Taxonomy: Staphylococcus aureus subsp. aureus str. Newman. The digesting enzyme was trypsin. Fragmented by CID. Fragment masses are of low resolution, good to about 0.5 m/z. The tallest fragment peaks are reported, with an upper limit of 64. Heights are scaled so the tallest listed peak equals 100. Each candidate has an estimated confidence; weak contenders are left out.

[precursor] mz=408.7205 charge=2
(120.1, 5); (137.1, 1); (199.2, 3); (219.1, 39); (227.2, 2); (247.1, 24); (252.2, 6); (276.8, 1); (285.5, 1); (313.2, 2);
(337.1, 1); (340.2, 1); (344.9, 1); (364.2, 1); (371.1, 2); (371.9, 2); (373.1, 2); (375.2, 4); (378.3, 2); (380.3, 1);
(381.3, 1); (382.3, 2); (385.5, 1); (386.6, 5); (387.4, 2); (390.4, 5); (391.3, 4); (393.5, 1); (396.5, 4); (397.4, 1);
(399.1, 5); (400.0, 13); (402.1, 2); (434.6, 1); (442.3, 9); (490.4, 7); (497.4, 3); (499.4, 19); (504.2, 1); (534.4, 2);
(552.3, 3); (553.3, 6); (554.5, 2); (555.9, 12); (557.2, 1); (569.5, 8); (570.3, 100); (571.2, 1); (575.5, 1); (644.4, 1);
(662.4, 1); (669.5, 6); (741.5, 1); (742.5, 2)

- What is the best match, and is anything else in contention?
  FVQESAK(+8) (99%)

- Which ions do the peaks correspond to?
  219.1 a2 | 247.1 b2 | 313.2 y3 | 375.2 b3 | 400.0 precursor-H2O 2+ | 442.3 y4 | 552.3 y5-H2O | 553.3 y5-NH3 | 554.5 y5-NH3 13C | 570.3 y5 | 571.2 y5 13C | 669.5 y6

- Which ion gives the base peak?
  m/z 570.3 is y5: the last 5 residues (QESAK), charge 1+.

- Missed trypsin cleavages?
  None present.

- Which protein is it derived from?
  Pyruvate carboxylase (pycA, A0A0H3JRU9), residues 632 to 638.

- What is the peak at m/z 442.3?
  m/z 442.3 is identified as y4, representing the last 4 residues (ESAK), charge 1+.